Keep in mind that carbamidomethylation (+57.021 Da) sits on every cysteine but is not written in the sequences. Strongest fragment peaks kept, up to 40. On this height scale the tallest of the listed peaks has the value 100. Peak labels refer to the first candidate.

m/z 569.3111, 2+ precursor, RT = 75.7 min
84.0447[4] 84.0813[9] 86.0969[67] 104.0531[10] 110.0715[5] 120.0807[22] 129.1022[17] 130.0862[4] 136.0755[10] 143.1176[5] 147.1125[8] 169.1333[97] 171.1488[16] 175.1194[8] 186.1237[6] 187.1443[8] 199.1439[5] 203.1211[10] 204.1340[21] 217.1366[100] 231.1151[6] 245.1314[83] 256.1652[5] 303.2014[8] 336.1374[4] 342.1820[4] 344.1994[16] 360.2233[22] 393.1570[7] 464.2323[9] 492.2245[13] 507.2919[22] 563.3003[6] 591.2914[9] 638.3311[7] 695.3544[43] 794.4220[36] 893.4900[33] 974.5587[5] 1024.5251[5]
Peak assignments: 84.0813 Imm-K-NH3, 86.0969 Imm-L/I, 104.0531 Imm-M, 120.0807 Imm-F, 129.1022 y1-H2O, 130.0862 y1-NH3, 147.1125 y1, 171.1488 internal VV-CO, 186.1237 y2-H2O, 199.1439 internal VV, 203.1211 internal MV-CO, 204.1340 y2, 217.1366 a2, 231.1151 internal MV, 245.1314 b2, 256.1652 internal VVG, 303.2014 y3, 336.1374 internal GMF, 344.1994 b3, 360.2233 y4, 393.1570 internal GMFG, 507.2919 y5, 638.3311 y6, 695.3544 y7, 794.4220 y8, 893.4900 y9, 1024.5251 y10
Hits:
1) LMVVGMFGVGK (prob. 99%)
Chemical formula: C52H88N12O12S2 | Intensity explained: 76% | Backbone bonds with an ion: 10 of 10 | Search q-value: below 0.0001 | Neutral mass: 1136.608 Da

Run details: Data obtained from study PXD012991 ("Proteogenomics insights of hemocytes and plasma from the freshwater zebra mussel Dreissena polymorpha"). Taxonomy: Dreissena polymorpha. Enzyme: trypsin. Mass spectrometer used: Q Exactive.